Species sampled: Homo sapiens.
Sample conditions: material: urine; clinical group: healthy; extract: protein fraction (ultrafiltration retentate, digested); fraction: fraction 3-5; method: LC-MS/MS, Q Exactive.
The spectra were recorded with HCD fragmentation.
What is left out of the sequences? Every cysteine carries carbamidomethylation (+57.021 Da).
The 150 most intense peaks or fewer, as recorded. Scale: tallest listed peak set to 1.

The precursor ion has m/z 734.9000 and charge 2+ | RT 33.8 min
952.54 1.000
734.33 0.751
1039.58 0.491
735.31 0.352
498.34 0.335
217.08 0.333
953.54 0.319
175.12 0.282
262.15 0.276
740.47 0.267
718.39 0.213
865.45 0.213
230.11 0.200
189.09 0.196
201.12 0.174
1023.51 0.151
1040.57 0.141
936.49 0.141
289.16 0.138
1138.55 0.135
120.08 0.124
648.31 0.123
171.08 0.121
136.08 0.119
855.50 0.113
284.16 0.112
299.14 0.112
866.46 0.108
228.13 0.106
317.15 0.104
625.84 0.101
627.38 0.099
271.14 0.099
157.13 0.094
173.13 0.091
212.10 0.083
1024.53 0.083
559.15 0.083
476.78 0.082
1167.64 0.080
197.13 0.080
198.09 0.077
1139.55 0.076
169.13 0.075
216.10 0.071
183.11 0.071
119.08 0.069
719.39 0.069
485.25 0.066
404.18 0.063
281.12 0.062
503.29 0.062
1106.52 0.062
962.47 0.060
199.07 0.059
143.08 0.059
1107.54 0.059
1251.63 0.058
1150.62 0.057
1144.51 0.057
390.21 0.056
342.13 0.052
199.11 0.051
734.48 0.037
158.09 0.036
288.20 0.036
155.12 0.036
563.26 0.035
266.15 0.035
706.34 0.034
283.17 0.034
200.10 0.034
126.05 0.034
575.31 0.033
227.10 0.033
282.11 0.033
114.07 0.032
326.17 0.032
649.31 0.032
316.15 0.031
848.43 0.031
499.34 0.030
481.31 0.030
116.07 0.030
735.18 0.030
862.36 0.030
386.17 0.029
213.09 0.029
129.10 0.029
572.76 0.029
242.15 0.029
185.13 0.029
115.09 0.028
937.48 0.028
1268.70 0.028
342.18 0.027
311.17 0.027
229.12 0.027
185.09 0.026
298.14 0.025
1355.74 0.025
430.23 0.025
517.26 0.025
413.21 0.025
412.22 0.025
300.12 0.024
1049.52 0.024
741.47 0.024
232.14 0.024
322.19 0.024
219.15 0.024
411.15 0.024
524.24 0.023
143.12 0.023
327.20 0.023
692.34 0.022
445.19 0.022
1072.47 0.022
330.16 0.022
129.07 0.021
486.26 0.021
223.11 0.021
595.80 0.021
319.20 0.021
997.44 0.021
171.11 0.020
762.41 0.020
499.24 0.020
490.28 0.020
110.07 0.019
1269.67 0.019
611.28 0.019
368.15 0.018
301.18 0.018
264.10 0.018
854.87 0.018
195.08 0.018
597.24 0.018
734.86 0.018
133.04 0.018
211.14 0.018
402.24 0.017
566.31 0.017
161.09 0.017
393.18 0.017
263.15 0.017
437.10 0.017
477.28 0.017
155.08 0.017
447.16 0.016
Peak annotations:
175.12	y1 +R
288.20	y2 +L
498.34	y4 +PI
627.38	y5 +E
740.47	y6 +L
855.50	y7 +D
952.54	y8 +P
476.78	y8++
1039.58	y9 +S
1167.64	y10 +Q
201.12	b2 +IS
430.23	b4 +TQ
517.26	b5 +S
158.09	y1-NH3
481.31	y4-NH3
1150.62	y10-NH3
575.31	y10-H2O++
625.84	y11-H2O++
183.11	b2-H2O
284.16	b3-H2O
412.22	b4-H2O
173.13	a2
161.09	internal-ST-CO
171.08	internal-ST-H2O
185.09	internal-SP
189.09	internal-ST
198.09	internal-QS-H2O
199.11	internal-EP-CO
211.14	internal-PI
212.10	internal-TQ-H2O
213.09	internal-PD
216.10	internal-QS
227.10	internal-EP
229.12	internal-DL
230.11	internal-TQ
282.11	internal-SPD-H2O
299.14	internal-STQ-H2O
300.12	internal-SPD
317.15	internal-STQ
326.17	internal-PDL
404.18	internal-STQS
477.28	y8++ M+1
499.34	y4 M+1
741.47	y6 M+1
953.54	y8 M+1
1040.57	y9 M+1
Peptide: ISTQSPDLEPILR
Assignment confidence: good
Modified residues: none | Calculated mass: 1467.7933 Da | Precursor mass error: -5.3 ppm | Source protein: Kininogen-1 (KNG1, P01042) | Location: 149-161 | Measured neutral mass: 1467.785 Da | Order taken from the database: I1-S2, P10-I11
Likely also present: SELDSAFSQLQSR/2 at m/z 734.36, with b2 217.08, y2 262.15, b3 330.16, y3 390.21, b4 445.19, y4 503.29, y6 718.39, y7 865.45, y8 936.49, y10 1138.55, y11 1251.63